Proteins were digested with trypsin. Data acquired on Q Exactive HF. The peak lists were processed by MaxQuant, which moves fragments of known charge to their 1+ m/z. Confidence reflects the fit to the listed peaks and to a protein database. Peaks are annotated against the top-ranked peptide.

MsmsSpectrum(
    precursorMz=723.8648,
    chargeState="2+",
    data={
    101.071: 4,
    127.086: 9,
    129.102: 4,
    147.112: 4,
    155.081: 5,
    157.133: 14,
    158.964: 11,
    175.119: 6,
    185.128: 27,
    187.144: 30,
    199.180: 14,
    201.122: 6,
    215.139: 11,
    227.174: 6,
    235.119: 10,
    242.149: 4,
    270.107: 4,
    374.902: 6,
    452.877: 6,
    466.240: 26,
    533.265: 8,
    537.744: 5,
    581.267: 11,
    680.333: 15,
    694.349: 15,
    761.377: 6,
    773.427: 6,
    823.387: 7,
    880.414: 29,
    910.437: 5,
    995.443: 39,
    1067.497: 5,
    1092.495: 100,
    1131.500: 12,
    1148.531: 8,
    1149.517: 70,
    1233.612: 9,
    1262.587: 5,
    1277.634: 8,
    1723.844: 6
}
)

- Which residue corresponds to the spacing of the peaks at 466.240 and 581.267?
  Between the peaks lies a gap of 115.027, matching aspartate (D), for which the residue mass is 115.027.

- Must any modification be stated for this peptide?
  Yes, modified as follows: deamidation on N6.

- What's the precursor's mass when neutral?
  Take the m/z, subtract 1.00728, multiply what remains by 2, and you get 1445.715 Da.

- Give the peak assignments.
  y1 +R at 175.12, y4 +YGA at 466.24, y5 +D at 581.27, y6 +I at 694.35, y7 +E at 823.39, y8 +G at 880.41, y9 +N[+0.9840] at 995.44, y10 +P at 1092.50, y11 +G at 1149.52, b2 +IA at 185.13, y10-H2O^2 at 537.74, y11-H2O at 1131.50, a2 at 157.13, GP-CO internal at 127.09, GP internal at 155.08, AIG internal at 242.15, GPN[+0.9840] internal at 270.11

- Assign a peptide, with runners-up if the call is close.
  IAIGPN[+0.9840]GEIDYGAR (almost certain)